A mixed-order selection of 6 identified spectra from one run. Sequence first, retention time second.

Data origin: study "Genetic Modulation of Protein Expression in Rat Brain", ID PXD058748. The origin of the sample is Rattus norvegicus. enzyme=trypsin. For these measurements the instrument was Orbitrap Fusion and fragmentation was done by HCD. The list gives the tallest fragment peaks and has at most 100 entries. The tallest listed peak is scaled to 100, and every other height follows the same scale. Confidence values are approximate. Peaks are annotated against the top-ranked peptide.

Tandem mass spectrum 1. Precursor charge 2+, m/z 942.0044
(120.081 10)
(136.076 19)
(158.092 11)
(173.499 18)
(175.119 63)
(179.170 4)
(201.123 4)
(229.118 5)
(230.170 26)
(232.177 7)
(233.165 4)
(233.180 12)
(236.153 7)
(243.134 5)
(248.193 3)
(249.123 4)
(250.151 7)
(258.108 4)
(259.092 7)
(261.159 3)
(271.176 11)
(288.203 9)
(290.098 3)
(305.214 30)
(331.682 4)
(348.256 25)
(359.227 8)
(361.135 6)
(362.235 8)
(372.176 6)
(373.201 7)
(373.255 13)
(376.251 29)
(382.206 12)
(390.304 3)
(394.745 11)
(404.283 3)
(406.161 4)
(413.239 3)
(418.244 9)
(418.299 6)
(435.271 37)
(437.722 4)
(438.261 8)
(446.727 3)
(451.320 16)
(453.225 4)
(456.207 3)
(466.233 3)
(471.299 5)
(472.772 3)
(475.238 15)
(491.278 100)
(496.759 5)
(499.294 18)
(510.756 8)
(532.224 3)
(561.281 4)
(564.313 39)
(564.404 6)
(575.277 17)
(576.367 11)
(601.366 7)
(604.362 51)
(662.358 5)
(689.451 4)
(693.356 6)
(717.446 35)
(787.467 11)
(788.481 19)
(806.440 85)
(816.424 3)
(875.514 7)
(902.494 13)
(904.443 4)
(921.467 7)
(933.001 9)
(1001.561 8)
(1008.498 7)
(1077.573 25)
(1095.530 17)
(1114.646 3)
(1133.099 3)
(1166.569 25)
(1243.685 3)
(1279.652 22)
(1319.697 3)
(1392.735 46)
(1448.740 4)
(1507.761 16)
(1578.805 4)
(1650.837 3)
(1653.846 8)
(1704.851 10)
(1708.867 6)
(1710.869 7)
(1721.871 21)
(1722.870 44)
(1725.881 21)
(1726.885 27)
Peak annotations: 120.081: imm(F), 158.092: y1-NH3, 175.119: y1, 201.123: internal DI-CO, 229.118: internal DI, 233.165: internal FL-CO, 243.134: internal IE, 259.092: internal EE, 261.159: internal FL, 271.176: y2-NH3, 288.203: y2, 290.098: internal SSD, 305.214: intact tag, 348.256: a1, 361.135: internal ASSD, 372.176: internal IEE, 376.251: b1, 406.161: internal EEF, 413.239: internal DIIA, 418.244: y3-NH3, 435.271: y3, 491.278: b2, 564.313: y4, 575.277: y10-NH3++, 576.367: a3, 604.362: b3, 689.451: a4, 693.356: y5, 717.446: b4, 788.481: b5, 806.440: y6, 875.514: b6, 904.443: y7-NH3, 921.467: y7, 933.001: p-H2O++, 1008.498: y8, 1077.573: b8, 1095.530: y9, 1166.569: y10, 1279.652: y11, 1319.697: b10, 1392.735: y12, 1448.740: b11, 1507.761: y13
Candidate: [TMTpro]-ADIIASSDIEEFLR
Estimated confidence: 99%
Recorded at 95.2 min

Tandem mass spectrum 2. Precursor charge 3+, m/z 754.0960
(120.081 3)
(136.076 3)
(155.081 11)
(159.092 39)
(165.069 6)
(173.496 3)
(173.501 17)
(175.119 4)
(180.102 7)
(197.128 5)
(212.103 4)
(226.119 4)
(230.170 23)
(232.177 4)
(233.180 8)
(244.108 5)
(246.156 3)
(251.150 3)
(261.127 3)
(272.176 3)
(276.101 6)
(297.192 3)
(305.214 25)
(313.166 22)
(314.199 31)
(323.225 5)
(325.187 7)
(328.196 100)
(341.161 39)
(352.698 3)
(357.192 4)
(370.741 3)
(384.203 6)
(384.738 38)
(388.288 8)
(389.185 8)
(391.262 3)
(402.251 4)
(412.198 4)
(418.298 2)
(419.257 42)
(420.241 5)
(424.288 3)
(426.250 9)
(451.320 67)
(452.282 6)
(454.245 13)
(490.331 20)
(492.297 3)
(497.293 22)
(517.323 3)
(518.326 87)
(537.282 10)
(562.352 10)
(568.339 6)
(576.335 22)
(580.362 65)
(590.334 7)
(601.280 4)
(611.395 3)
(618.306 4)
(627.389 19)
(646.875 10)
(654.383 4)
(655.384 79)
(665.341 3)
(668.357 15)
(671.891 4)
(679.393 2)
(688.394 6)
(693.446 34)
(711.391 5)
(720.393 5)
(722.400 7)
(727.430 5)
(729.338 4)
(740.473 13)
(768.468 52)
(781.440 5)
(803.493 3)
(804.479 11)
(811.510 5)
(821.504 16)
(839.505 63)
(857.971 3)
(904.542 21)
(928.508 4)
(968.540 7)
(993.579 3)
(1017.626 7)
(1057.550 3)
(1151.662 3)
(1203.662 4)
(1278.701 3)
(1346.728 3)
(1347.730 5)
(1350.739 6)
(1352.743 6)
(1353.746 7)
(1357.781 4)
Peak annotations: 155.081: internal PG, 159.092: imm(W), 226.119: internal APG, 244.108: internal GW, 251.150: internal HL, 261.127: internal LM[Oxidation], 276.101: internal M[Oxidation]Q, 305.214: intact tag, 328.196: b3++, 341.161: internal PGW, 357.192: internal GWL, 384.738: b4++, 389.185: internal LM[Oxidation]Q, 391.262: a1, 402.251: y4-H2O++, 412.198: internal APGW, 419.257: b1, 451.320: y1, 454.245: internal PGWL, 490.331: a2, 497.293: b7++, 518.326: b2, 562.352: y2-H2O, 580.362: y2, 590.334: b8++, 601.280: internal PGWLM[Oxidation], 627.389: a3, 646.875: b9++, 655.384: b3, 679.393: y9-CH4SO++, 693.446: y3, 711.391: y9++, 720.393: b10++, 729.338: internal PGWLM[Oxidation]Q, 740.473: a4, 768.468: b4, 803.493: y4-H2O, 804.479: y4-NH3, 811.510: a5, 821.504: y4, 839.505: b5, 904.542: y5-CH4SO, 968.540: y5, 993.579: b7, 1017.626: y6-CH4SO, 1357.781: y9-CH4SO
Candidate: [TMTpro]-NVHLAPGWLM[Oxidation]QLEK[TMTpro]
Estimated confidence: 99%
Probable co-eluting peptide: [TMTpro]-FTDLFEK[TMTpro] (2+, m/z 754.43): 668.357: b3, 727.430: y3, 781.440: b4, 928.508: b5, 1057.550: b6
Recorded at 90.1 min

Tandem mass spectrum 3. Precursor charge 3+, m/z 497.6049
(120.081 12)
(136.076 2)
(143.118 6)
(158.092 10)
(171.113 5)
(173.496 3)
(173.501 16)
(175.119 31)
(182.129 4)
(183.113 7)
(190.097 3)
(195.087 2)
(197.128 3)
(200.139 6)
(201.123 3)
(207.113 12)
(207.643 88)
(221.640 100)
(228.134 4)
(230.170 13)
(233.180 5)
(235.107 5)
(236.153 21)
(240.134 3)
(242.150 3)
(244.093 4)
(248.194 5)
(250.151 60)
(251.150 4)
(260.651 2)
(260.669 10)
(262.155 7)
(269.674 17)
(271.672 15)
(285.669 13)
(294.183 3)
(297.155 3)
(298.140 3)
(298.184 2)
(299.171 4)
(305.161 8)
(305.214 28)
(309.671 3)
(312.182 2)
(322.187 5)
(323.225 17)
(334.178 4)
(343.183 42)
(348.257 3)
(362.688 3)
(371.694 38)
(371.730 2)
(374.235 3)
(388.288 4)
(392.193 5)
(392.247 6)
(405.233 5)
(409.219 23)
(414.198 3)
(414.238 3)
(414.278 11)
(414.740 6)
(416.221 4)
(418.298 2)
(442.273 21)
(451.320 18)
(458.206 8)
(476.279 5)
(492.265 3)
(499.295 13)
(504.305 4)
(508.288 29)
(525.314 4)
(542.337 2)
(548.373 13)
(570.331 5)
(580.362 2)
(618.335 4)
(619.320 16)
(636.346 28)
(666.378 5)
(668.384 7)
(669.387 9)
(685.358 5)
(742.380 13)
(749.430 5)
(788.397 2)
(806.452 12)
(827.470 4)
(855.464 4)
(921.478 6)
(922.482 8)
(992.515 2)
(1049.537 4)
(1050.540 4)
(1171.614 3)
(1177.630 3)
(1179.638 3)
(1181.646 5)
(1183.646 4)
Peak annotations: 120.081: imm(F), 143.118: internal GL-CO, 158.092: y1-NH3, 171.113: internal GL, 175.119: y1, 200.139: internal QV-CO, 207.113: internal SF-CO, 221.640: b1++, 228.134: internal QV, 235.107: internal SF, 242.150: internal LQ, 244.093: internal GAD, 250.151: b2++, 285.669: b3++, 299.171: internal GLQ, 305.161: y2-NH3, 305.214: intact tag, 309.671: y5-H2O++, 322.187: y2, 334.178: b4-H2O++, 343.183: b4++, 362.688: b5-H2O++, 371.694: b5++, 392.193: y3-NH3, 409.219: y3, 414.198: internal DGLQ, 414.278: a1, 442.273: b1, 492.265: b7++, 499.295: b2, 508.288: y4, 542.337: a3, 570.331: b3, 618.335: y5-H2O, 619.320: y5-NH3, 636.346: y5, 685.358: b4, 742.380: b5, 749.430: y6, 806.452: y7, 827.470: a6, 855.464: b6, 921.478: y8, 992.515: y9, 1049.537: y10, 1050.540: y10 isotope
Candidate: [TMTpro]-HGADGLQVSFR
Estimated confidence: 99%
Recorded at 37.6 min

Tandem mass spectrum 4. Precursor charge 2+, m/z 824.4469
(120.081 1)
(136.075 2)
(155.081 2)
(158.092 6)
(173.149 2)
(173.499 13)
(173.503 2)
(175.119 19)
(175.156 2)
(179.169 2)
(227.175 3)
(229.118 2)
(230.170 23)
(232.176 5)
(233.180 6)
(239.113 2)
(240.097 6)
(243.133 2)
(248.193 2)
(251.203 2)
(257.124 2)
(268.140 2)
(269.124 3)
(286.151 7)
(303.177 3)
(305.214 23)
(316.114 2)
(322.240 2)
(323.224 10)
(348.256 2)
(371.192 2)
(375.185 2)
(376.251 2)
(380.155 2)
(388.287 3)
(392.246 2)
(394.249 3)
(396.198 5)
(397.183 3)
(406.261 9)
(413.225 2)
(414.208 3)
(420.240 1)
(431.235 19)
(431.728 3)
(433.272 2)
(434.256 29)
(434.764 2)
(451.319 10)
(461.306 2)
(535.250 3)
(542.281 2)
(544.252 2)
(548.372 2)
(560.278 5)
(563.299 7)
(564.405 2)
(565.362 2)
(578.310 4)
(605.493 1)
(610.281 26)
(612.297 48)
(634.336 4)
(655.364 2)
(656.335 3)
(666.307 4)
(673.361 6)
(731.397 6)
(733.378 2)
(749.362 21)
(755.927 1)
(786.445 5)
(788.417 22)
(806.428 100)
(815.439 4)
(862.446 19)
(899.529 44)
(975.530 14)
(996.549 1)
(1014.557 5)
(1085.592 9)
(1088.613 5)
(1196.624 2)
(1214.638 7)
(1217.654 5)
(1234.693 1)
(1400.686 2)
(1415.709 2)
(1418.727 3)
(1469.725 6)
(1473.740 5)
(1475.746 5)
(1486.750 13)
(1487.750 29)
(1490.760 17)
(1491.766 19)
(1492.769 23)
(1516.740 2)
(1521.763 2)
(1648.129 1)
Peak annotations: 158.092: y1-NH3, 175.119: y1, 286.151: y2-NH3, 303.177: y2, 305.214: intact tag, 316.114: internal EAD, 371.192: internal LEQ, 406.261: a1, 413.225: y3-H2O, 414.208: y3-NH3, 431.235: y3, 434.256: b1, 560.278: y4, 563.299: b2, 634.336: b3, 656.335: y5-NH3, 673.361: y5, 749.362: b4, 786.445: y6, 815.439: p-H2O++, 862.446: b5, 899.529: y7, 975.530: b6, 996.549: y8-H2O, 1014.557: y8, 1085.592: y9, 1088.613: b7, 1196.624: y10-H2O, 1214.638: y10, 1217.654: b8
Candidate: [TMTpro]-EEADLLLEQQR
Estimated confidence: 99%
Recorded at 55.8 min

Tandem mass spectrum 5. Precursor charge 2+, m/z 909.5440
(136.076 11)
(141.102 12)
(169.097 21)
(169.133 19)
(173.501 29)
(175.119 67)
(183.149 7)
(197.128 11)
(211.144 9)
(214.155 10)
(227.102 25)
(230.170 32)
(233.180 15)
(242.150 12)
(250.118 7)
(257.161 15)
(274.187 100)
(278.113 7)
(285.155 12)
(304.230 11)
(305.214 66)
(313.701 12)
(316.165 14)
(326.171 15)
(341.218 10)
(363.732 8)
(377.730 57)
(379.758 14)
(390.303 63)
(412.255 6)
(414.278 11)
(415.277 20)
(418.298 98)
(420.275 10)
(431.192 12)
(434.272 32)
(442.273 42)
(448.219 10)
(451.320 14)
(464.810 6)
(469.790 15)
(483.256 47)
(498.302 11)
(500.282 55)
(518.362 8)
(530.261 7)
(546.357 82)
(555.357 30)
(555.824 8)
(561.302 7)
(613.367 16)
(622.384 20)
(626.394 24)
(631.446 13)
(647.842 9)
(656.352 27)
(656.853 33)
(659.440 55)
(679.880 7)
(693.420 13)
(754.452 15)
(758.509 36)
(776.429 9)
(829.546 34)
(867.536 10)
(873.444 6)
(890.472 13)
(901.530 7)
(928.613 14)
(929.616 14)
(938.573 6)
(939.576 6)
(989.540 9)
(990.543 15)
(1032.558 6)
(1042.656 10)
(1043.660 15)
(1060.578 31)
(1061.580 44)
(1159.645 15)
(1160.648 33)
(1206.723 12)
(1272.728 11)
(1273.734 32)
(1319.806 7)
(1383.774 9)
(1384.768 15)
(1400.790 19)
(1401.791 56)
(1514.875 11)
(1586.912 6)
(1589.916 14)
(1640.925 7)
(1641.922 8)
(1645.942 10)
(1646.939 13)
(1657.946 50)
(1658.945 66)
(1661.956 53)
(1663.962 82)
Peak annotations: 136.076: imm(Y), 175.119: y1, 257.161: y2-NH3, 274.187: y2, 285.155: internal AVN, 305.214: intact tag, 326.171: internal PEV, 341.218: internal QLV, 390.303: a1, 412.255: internal QLVA, 418.298: b1, 448.219: internal AVNY, 483.256: y4-NH3, 500.282: y4, 518.362: a2, 546.357: b2, 613.367: y5, 631.446: a3, 659.440: b3, 758.509: b4, 776.429: y6, 829.546: b5, 873.444: y7-NH3, 890.472: y7, 928.613: b6, 929.616: b6 isotope, 989.540: y8, 1042.656: b7, 1060.578: y9, 1159.645: y10, 1272.728: y11, 1383.774: y12-NH3, 1384.768: y12-NH3 isotope, 1400.790: y12
Candidate: [TMTpro]-IQLVAVNYIPEVR
Estimated confidence: 99%
Recorded at 93.6 min

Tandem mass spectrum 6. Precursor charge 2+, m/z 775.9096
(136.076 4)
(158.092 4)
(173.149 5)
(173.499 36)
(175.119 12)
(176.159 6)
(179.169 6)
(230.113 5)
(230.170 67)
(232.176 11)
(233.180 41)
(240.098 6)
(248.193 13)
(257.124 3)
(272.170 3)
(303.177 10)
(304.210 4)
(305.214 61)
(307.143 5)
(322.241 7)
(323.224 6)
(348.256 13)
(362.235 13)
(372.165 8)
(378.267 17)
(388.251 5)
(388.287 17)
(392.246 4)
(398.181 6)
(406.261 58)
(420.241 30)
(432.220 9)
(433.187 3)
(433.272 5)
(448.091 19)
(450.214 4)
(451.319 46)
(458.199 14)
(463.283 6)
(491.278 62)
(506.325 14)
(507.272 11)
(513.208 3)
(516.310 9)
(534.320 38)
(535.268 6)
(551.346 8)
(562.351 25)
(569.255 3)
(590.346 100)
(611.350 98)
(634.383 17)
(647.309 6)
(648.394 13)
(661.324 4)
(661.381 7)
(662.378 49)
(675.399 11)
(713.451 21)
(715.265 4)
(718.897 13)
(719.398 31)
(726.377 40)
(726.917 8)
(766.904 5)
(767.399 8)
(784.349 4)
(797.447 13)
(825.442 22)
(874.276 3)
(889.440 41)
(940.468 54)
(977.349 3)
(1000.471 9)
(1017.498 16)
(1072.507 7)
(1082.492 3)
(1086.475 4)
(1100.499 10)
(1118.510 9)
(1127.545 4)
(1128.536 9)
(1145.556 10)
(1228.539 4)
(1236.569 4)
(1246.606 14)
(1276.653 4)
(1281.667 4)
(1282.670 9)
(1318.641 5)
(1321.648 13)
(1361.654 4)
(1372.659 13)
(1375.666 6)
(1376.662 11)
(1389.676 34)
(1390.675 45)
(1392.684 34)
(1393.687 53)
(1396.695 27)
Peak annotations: 136.076: imm(Y), 305.214: intact tag, 378.267: a1, 406.261: b1, 451.319: y1, 506.325: a2, 516.310: b2-H2O, 534.320: b2, 611.350: y2, 634.383: a3, 662.378: b3, 726.377: y3, 766.904: p-H2O++, 767.399: p-NH3++, 797.447: a4, 825.442: b4, 889.440: y4, 940.468: b5, 1000.471: y5-NH3, 1017.498: y5, 1072.507: a6, 1082.492: b6-H2O, 1100.499: b6, 1127.545: y6-H2O, 1128.536: y6-NH3, 1145.556: y6
Candidate: [TMTpro]-TQQYDC[Carbamidomethyl]K[TMTpro]
Estimated confidence: 99%
Recorded at 19.6 min